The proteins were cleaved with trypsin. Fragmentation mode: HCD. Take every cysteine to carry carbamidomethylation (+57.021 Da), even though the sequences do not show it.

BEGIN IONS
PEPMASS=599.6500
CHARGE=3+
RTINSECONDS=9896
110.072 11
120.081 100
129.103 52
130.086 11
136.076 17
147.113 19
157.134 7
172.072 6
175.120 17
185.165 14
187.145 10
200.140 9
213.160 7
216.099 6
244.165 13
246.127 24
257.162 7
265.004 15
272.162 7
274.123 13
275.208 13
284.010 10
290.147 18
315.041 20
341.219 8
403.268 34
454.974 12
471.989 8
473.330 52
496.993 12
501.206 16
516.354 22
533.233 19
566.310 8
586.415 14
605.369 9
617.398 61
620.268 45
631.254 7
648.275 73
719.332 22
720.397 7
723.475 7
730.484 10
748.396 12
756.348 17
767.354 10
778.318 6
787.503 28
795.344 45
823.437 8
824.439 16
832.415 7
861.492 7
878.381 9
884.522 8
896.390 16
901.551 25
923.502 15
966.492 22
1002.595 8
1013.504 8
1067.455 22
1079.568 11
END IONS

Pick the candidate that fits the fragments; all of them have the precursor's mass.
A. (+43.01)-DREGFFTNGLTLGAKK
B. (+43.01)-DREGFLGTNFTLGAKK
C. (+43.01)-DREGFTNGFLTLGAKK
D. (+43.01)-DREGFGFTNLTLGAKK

Answer: A, (+43.01)-DREGFFTNGLTLGAKK. Matched b and y ion counts: 14 for A, 7 for B, 9 for C and 9 for D.

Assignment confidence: 0.99
Ions assigned: imm(F) (120.081) | y1-H2O (129.103) | y1-NH3 (130.086) | y1 (147.113) | internal NG (172.072) | internal AK (200.140) | internal TN (216.099) | internal GAK (257.162) | internal GLT (272.162) | y2 (275.208) | y4 (403.268) | b4 (501.206) | y5 (516.354) | y6 (617.398) | b5-NH3 (631.254) | b5 (648.275) | y7 (730.484) | a6 (767.354) | b6-NH3 (778.318) | y8 (787.503) | b6 (795.344) | b7-H2O (878.381) | y9-NH3 (884.522) | b7 (896.390) | y9 (901.551) | y10 (1002.595) | b9 (1067.455)